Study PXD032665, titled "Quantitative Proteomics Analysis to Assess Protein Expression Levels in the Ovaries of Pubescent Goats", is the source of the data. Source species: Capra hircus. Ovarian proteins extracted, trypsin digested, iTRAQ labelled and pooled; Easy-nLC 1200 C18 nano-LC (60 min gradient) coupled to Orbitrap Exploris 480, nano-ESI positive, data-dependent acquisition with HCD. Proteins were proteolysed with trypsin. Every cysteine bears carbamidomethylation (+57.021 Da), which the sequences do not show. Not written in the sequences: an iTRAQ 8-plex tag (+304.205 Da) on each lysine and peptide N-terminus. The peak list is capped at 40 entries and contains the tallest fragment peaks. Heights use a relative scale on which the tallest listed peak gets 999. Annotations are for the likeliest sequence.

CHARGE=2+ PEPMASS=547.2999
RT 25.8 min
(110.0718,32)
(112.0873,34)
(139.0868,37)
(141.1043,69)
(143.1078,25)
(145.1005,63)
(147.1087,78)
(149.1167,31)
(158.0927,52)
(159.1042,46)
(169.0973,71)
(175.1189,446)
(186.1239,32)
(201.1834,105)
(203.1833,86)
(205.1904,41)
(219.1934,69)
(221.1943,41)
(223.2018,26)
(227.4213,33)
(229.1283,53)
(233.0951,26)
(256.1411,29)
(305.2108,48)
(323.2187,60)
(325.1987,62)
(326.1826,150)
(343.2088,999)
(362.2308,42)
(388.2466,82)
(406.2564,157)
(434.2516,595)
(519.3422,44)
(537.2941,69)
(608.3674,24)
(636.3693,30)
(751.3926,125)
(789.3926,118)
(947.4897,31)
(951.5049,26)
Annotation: {"y1 +R": 175.12, "y3 +PA": 343.21, "b1 +T": 406.26, "b2 +M": 537.29, "b3 +V": 636.37, "b4 +D": 751.39, "y1-NH3": 158.09, "y2-NH3": 229.13, "y3-H2O": 325.20, "y3-NH3": 326.18, "a3": 608.37, "int. PA": 169.10, "immonium R-NH3": 112.09, "whole tag": 305.21}
Proposed peptide: TMVDPAR - 0.95
Chemical formula: C39[13C]7H80N13[15N]O14S
Theoretical neutral mass: 1092.5904 Da
Explained intensity: 55%
Bonds covered: 5 of 6
Neutral mass: 1092.585 Da
Residues whose order the peaks leave open: P5-A6